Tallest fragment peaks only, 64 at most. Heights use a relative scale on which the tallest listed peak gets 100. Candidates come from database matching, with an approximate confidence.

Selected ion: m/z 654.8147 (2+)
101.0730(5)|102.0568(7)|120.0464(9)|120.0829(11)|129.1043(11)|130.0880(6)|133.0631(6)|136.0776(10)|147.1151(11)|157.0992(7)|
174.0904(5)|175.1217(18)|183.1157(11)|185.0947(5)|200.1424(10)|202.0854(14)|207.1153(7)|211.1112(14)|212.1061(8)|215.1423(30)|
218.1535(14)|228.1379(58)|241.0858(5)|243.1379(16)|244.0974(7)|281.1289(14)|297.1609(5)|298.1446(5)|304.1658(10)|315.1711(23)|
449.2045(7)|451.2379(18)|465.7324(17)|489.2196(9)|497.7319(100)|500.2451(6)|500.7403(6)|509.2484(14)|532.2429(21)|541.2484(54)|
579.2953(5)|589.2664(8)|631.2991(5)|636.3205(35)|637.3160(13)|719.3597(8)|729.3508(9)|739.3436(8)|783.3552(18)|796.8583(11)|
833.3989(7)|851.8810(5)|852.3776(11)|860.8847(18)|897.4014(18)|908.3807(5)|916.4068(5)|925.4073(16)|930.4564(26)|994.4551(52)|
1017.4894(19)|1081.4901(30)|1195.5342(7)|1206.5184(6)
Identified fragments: 101.0730 [immonium Q] | 102.0568 [immonium E] | 120.0829 [immonium F] | 157.0992 [int. SP-CO] | 174.0904 [int. NS-CO] | 175.1217 [y1] | 185.0947 [int. SP] | 200.1424 [a2] | 202.0854 [int. NS] | 211.1112 [b2-NH3] | 212.1061 [int. PN] | 228.1379 [b2] | 297.1609 [b3-H2O] | 298.1446 [b3-NH3] | 304.1658 [y2] | 315.1711 [b3] | 449.2045 [y7 2+] | 451.2379 [y3] | 465.7324 [y8-CH4SO 2+] | 489.2196 [y8-NH3 2+] | 497.7319 [y8 2+] | 509.2484 [b5-NH3] | 532.2429 [y9-H2O 2+] | 541.2484 [y9 2+] | 579.2953 [y4] | 589.2664 [y10-H2O 2+] | 636.3205 [y5] | 719.3597 [y6-CH4SO] | 783.3552 [y6] | 833.3989 [y7-CH4SO] | 897.4014 [y7] | 930.4564 [y8-CH4SO] | 994.4551 [y8] | 1017.4894 [y9-CH4SO] | 1081.4901 [y9] | 1195.5342 [y10]
Peptide matches:
* INSPNM[Oxidation]GQFER, 99%
Monoisotopic mass: 1307.5928 Da
Explained intensity: 71%
Cleavages seen: 10 of 10
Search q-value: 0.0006
Protein's organism: Brochothrix thermosphacta
Residues the ladder does not order: none

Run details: Experimental condition: material: bacterial cells; medium: meat simulation medium; time: exponential growth phase. Peptides were generated by digestion with trypsin. These are HCD spectra acquired on Q Exactive HF-X.